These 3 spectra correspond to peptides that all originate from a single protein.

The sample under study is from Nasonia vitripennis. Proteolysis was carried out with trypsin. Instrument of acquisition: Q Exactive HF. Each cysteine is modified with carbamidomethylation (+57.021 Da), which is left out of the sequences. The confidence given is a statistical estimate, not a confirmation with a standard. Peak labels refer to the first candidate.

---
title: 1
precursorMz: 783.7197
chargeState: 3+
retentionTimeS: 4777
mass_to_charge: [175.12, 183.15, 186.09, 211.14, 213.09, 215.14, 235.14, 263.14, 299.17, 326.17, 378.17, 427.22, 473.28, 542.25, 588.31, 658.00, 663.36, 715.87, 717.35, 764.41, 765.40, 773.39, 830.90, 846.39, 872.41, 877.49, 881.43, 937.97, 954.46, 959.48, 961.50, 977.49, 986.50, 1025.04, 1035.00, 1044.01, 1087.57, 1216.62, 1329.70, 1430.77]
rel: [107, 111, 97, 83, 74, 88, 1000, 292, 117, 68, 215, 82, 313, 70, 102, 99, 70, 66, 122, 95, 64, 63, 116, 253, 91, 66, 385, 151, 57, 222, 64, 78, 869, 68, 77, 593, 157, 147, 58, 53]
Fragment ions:
175.12	y1
473.28	y4
717.35	y6
846.39	y7
959.48	y8
1087.57	y9
1216.62	y10
1329.70	y11
715.87	y12²⁺
773.39	y13²⁺
830.90	y14²⁺
937.97	y16²⁺
986.50	y17²⁺
658.00	y17³⁺
1044.01	y18²⁺
263.14	b2
378.17	b3
881.43	b15²⁺
977.49	y17-H2O²⁺
1035.00	y18-H2O²⁺
872.41	b15-H2O²⁺
235.14	a2
183.15	int PL-CO
211.14	int PL
213.09	int DP
215.14	int LT
299.17	int GIQ
326.17	int DPL
427.22	int DPLT
542.25	int PLTDD
Rank 1: YVDPLTDDTLEKIEEDGIQR (prob. 99%)

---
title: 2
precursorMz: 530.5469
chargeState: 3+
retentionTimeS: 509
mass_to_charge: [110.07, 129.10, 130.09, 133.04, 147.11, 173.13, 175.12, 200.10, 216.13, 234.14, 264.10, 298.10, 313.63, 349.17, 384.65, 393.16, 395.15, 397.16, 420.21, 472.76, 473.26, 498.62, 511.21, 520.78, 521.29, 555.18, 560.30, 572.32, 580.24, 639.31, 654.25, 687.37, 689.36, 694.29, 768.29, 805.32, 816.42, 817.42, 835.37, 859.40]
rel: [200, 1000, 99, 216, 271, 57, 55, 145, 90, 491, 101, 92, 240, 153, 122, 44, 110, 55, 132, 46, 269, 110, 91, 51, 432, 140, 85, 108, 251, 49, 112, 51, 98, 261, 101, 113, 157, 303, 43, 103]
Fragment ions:
147.11	y1
234.14	y2
349.17	y3
420.21	y4
580.24	y5
694.29	y6
395.15	b3
555.18	b4
654.25	b5
768.29	b6
384.65	b6²⁺
129.10	y1-H2O
130.09	y1-NH3
216.13	y2-H2O
805.32	y7-NH3
133.04	a1
298.10	int HC
397.16	int HCV
511.21	int HCVN
110.07	imm. H
Rank 1: CPHCVNQNCADSK (prob. 99%)

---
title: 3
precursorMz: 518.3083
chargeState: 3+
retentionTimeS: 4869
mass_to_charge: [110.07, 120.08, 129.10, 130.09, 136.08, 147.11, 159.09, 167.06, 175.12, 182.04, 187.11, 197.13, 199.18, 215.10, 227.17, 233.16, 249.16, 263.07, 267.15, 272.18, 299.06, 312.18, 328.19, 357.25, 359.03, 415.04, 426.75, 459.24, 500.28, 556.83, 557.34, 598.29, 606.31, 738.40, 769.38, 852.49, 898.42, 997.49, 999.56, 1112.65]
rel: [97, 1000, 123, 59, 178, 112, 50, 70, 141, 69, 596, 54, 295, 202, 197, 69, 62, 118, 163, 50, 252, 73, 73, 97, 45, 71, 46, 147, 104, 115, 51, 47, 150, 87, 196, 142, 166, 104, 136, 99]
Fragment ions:
147.11	y1
357.25	y3
852.49	y8
426.75	y8²⁺
999.56	y9
500.28	y9²⁺
1112.65	y10
556.83	y10²⁺
215.10	b2
328.19	b3
129.10	y1-H2O
130.09	y1-NH3
187.11	a2
199.18	int II-CO
227.17	int II
110.07	imm. H
120.08	imm. F
Rank 1: DVIILFSAHSLPLK (prob. 99%)
Likely co-fragmented peptide: FFDM[Oxidation]VEYFFHR (3+, m/z 518.57): y1 175.12, y2 312.18, y3 459.24, y4 606.31, y5 769.38, y6 898.42, y7 997.49

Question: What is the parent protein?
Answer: Ferrochelatase (100119423, A0A7M7G4K2).

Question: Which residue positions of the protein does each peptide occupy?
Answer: YVDPLTDDTLEKIEEDGIQR (139-158), DVIILFSAHSLPLK (229-242), CPHCVNQNCADSK (377-389).

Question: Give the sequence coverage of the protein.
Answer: The peptides include 47 of the 398 residues of the protein (12%).